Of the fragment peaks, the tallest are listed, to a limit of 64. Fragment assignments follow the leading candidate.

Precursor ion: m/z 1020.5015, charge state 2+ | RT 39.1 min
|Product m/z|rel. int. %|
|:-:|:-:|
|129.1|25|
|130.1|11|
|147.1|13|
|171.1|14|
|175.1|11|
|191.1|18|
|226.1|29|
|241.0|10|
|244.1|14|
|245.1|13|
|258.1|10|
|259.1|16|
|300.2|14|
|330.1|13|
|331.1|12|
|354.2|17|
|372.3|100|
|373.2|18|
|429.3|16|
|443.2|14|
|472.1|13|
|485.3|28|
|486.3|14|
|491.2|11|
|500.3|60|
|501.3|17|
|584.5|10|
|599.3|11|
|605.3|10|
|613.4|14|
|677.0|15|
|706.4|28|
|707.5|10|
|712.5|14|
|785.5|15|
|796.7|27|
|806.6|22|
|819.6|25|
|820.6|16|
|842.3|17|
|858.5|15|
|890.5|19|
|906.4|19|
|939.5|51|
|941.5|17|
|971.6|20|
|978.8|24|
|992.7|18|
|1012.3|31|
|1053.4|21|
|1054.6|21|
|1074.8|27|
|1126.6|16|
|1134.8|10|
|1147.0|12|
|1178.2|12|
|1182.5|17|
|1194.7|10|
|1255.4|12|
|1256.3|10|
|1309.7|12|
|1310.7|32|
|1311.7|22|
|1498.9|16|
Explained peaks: y11 = 1310.7; y6 = 706.4; y7 = 819.6; y1-H2O = 129.1; y11 isotope = 1311.7; y14 2+ = 806.6; y8 = 890.5; y10 = 1182.5; b4 = 429.3; y7 isotope = 820.6; b8 = 858.5; y12-H2O 2+ or b7-H2O = 712.5; b2 = 171.1; b3 = 300.2; y1 = 147.1; b6 = 599.3; y4 = 491.2; y6 isotope = 707.5; y5 = 605.3
Possible peptides: {"VAEELGMQEYAITNDKTK": "confident"}
Mods: none
Share of listed intensity explained: 27%
Cleavages seen: 12 of 17
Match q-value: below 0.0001
Residues the ladder does not order: V1-A2, L5-G6, E9-Y10, D15-T17

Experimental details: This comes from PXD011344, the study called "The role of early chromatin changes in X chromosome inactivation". The sample was sourced from Mus musculus. Experimental condition: strain: TX1072 female embryonic stem cell line or derived clone; material: embryonic stem cell nuclear extract; extract: anti-FLAG immunoprecipitation, on-bead digest. Cleavage enzyme: trypsin. The measurements used Orbitrap Fusion as the mass spectrometer and HCD for fragmentation. MS2 resolution: low (0.5 m/z tolerance).